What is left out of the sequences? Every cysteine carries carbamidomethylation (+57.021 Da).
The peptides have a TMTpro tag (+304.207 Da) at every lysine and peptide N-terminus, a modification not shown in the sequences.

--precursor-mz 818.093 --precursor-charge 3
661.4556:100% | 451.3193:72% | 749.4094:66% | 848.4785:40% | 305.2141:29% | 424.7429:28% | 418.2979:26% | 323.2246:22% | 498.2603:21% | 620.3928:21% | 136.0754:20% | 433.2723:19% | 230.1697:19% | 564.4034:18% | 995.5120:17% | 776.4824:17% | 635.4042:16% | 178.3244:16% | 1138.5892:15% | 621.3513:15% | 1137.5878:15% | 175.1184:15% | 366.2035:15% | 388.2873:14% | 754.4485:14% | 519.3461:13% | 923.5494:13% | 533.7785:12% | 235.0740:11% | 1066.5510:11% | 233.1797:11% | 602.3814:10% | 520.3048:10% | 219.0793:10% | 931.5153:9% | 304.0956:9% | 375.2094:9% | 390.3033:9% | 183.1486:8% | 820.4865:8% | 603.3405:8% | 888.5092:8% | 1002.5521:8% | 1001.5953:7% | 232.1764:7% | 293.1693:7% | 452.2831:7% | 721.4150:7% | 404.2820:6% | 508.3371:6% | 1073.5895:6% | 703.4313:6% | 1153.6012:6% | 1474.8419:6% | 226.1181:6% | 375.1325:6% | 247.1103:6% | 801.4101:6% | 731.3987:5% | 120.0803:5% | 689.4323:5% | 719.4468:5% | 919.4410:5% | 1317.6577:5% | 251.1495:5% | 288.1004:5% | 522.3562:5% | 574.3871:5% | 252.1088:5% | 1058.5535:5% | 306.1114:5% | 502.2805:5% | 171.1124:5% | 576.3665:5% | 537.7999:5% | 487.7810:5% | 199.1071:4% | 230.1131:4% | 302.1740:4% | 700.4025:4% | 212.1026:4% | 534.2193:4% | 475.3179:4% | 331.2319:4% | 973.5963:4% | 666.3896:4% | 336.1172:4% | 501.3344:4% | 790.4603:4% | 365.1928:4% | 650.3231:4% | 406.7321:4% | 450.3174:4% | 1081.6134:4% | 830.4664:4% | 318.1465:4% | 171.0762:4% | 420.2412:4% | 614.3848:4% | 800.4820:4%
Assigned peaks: 451.3193 = y1, 564.4034 = y2, 661.4556 = y3, 331.2319 = y3++, 776.4824 = y4, 923.5494 = y5, 1081.6134 = y7, 433.2723 = b1, 520.3048 = b2, 621.3513 = b3, 749.4094 = b4, 848.4785 = b5, 995.5120 = b6, 1066.5510 = b7, 1137.5878 = b8, 603.3405 = b3-H2O, 731.3987 = b4-H2O, 830.4664 = b5-H2O, 931.5153 = b6-CH4SO, 1002.5521 = b7-CH4SO, 1073.5895 = b8-CH4SO, 721.4150 = a4, 820.4865 = a5, 212.1026 = internal-AAS-H2O, 230.1131 = internal-AAS, 288.1004 = internal-ASM[+15.9949]-H2O, 306.1114 = internal-ASM[+15.9949], 318.1465 = internal-VM[+15.9949]A, 120.0803 = immonium F, 305.2141 = whole tag, 1138.5892 = b8 13C
Candidates, best first:
1. QSTQVM[+15.9949]AASM[+15.9949]SAFDPLK: 99%
Modified residues: oxidation on M6 and oxidation on M10
Chemical formula: C93[13C]14H176N22[15N]4O34S2
Monoisotopic mass: 2451.2635 Da
Matched intensity: 49%
Bond coverage: 14 of 16
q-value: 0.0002
Protein match: Protein TFG (TFG, Q92734)
Position in protein: 156-172
Stretches of unproven order: S9-M10, S11-A12

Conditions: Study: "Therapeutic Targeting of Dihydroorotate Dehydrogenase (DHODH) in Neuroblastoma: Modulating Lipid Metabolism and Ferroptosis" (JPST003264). The biological material was derived from Homo sapiens. Sample details: strain: SK-N-BE(2)C; material: cells; medium: DMEM with 10% fetal bovine serum; mixed conditions: Regorafenib vs DMSO vehicle, DHODH shRNA knockdown vs LacZ control; fraction: fraction 7. Enzyme: trypsin. The instrument in this experiment was Orbitrap Fusion Lumos; ions were fragmented by HCD.